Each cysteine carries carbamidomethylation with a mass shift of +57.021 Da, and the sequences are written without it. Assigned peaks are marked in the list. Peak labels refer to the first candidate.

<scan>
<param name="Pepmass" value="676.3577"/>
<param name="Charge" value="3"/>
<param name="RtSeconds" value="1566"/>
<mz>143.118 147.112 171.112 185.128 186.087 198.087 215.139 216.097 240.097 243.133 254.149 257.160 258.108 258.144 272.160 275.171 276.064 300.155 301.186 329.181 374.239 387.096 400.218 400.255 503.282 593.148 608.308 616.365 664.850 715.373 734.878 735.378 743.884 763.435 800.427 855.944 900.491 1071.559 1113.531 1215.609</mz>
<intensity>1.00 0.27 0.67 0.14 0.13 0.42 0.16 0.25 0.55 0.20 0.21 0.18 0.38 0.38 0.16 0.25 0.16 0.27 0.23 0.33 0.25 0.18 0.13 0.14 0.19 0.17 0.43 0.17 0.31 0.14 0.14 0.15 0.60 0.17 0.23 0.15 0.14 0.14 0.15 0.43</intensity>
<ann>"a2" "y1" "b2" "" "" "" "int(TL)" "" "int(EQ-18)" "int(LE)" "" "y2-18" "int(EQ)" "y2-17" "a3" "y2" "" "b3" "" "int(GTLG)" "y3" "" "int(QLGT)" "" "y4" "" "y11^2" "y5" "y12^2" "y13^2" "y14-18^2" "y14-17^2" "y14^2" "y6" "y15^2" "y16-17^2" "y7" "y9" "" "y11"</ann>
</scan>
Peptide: GLEQLGTLGSGNHFLEVQK
Reliability: very strong
Mods: none
Theoretical neutral mass: 2026.0484 Da
Precursor error: +1.4 ppm
Share of listed intensity explained: 80%
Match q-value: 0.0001

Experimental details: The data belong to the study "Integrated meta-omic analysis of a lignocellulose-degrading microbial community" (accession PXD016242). Recorded for this sample: organism: SEM1b microbial consortium (Ruminiclostridium thermocellum, Coprothermobacter proteolyticus, Methanothermobacter thermautotrophicus and others); material: cells from culture; medium: spruce cellulose medium; time: 18 h. Digestion: trypsin. Fragment spectra were generated by HCD and measured on Q Exactive.